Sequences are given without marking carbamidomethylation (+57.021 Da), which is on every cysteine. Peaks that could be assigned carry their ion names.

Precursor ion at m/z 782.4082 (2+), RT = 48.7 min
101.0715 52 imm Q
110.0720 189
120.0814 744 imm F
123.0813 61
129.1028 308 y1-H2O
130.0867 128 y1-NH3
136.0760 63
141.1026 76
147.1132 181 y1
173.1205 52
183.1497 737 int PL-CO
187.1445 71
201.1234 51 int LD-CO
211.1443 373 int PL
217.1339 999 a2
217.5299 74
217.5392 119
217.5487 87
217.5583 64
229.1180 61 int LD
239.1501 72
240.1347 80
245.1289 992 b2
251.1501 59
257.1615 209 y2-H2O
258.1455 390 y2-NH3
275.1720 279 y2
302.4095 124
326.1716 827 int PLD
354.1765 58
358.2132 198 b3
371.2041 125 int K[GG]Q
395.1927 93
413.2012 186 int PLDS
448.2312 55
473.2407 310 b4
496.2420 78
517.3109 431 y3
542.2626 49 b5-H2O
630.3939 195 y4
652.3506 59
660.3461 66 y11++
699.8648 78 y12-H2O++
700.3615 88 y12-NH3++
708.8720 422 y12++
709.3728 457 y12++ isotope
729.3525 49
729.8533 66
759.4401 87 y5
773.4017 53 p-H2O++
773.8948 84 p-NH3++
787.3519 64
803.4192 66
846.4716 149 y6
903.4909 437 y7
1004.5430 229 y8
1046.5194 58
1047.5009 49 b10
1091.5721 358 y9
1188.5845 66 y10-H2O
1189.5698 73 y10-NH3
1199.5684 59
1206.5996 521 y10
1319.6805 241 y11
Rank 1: FPLDSTGSELK[GG]QK
Certainty: 99%
Molecular formula: C68H110N18O24
Calculated mass: 1562.7940 Da
Intensity explained: 86%
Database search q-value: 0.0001
Protein match: Ubiquitin domain-containing protein UBFD1 (UBFD1, O14562)
Taxon: Homo sapiens
Measured neutral mass: 1562.802 Da
Residues the ladder does not order: none

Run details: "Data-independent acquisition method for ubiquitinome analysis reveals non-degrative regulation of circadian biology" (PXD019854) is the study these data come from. The sample was taken from Homo sapiens. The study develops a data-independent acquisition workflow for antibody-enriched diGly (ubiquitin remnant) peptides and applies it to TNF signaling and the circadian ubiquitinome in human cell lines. Proteins were proteolysed with trypsin. Acquisition details: instrument Q Exactive, fragmentation HCD.